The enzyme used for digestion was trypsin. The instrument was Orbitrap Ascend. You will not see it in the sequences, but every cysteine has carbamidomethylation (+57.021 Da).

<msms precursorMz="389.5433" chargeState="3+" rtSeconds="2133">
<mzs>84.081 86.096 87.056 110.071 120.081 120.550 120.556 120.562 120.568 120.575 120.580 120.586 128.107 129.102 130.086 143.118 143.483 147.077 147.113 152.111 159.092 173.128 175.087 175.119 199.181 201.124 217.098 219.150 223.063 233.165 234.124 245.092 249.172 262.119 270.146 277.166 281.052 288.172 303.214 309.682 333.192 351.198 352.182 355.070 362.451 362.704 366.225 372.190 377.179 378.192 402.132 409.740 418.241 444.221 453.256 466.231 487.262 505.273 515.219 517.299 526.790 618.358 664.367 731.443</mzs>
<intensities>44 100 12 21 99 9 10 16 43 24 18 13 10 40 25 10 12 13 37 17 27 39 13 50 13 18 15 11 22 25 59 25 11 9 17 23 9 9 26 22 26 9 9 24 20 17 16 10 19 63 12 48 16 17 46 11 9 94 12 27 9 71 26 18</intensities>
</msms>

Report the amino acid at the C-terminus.
Lysine, symbol K.

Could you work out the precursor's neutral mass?
1165.608 Da, obtained as 3 × (m/z − 1.00728).

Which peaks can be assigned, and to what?
* 147.11 = y1 +K
* 303.21 = y2 +R
* 152.11 = y2²⁺
* 418.24 = y3 +D
* 505.27 = y4 +S
* 618.36 = y5 +L
* 309.68 = y5²⁺
* 731.44 = y6 +L
* 366.23 = y6²⁺
* 409.74 = y7²⁺ +S
* 453.26 = y8²⁺ +S
* 526.79 = y9²⁺ +F
* 262.12 = b2 +NF
* 129.10 = y1-H2O
* 130.09 = y1-NH3
* 487.26 = y4-H2O
* 245.09 = b2-NH3
* 87.06 = a1
* 234.12 = a2
* 173.13 = internal SL-CO
* 201.12 = internal SL
* 84.08 = immonium K-NH3
* 86.10 = immonium L/I
* 120.08 = immonium F

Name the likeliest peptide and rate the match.
NFSSLLSDRK
Match confidence: high
Alternative assignments: n/a

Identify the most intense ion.
m/z 86.096 is due to immonium L/I, that is, the immonium ion of leucine or isoleucine.

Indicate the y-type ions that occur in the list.
y1, y2, y3, y4, y5, y6, y7, y8 and y9.